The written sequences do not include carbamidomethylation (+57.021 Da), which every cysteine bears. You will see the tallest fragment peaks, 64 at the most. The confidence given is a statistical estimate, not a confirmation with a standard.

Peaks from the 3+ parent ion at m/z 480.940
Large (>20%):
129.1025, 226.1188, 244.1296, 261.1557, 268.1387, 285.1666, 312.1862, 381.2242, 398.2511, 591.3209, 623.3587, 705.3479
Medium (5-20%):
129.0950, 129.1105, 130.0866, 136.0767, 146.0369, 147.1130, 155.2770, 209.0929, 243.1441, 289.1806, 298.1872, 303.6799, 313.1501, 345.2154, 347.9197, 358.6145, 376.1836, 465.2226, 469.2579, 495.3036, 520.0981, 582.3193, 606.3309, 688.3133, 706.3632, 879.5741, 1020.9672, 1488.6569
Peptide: QRLPQLNSKDNK
Probability: 90%
Other possibilities: n/a
Mods: none
Elemental formula: C60H105N21O20
Bonds covered: 9 of 11
Residues the ladder does not order: Q1-R2, N7-S8
Peak labels:
* 129.10 = y(1)-H2O
* 130.09 = y(1)-NH3
* 147.11 = y(1)
* 226.12 = internal-PQ
* 243.14 = y(2)-H2O
* 244.13 = y(2)-NH3
* 261.16 = y(2)
* 268.14 = b(2)-NH3
* 285.17 = b(2)
* 312.19 = b(5)^2
* 376.18 = y(3)
* 381.22 = b(3)-NH3
* 398.25 = b(3)
* 469.26 = b(8)^2
* 495.30 = b(4)
* 582.32 = b(10)-NH3^2
* 606.33 = b(5)-NH3
* 623.36 = b(5)
* 705.35 = y(6)

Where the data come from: Material from Homo sapiens was analysed. Digestion enzyme: trypsin. These are HCD spectra.